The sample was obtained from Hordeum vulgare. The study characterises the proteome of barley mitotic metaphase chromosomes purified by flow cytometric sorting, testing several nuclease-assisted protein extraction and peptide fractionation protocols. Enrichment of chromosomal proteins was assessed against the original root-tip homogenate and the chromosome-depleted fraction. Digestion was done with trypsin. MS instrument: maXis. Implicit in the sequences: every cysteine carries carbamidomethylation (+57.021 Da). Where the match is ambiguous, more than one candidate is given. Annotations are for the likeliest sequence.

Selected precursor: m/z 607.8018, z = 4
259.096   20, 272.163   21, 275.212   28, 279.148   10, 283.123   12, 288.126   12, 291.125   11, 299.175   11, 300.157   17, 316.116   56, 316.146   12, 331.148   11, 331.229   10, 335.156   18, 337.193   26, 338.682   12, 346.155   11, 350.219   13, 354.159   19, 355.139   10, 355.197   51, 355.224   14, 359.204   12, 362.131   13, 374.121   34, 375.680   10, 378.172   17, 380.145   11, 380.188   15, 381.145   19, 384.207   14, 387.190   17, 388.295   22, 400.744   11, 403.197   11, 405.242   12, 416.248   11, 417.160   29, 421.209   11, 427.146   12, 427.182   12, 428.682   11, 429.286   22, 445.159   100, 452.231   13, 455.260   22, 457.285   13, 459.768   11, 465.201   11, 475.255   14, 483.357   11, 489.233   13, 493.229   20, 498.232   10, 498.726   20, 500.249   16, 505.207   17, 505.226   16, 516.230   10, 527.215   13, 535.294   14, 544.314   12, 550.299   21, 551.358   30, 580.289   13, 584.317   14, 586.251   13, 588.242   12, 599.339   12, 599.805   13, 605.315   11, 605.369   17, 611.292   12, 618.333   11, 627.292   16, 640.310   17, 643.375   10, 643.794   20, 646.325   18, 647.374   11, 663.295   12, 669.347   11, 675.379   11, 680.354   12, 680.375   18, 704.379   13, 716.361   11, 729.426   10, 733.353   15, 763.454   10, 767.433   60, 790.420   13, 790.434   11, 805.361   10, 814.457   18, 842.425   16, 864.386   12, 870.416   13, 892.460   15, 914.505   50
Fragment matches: 272.163 [b3+], 275.212 [y2+], 387.190 [b4+], 388.295 [y3+], 516.230 [b5+], 551.358 [y4+], 767.433 [y6+], 892.460 [y14++], 914.505 [y7+]
Best match: SLADEEPEKYQSHFSEYIKK
Confidence in the match: 90%
Modified residues: none
Molecular formula: C109H162N26O37
Calculated mass: 2427.1594 Da
Error: +7.7 ppm
Organism: Hordeum vulgare
Neutral mass: 2427.178 Da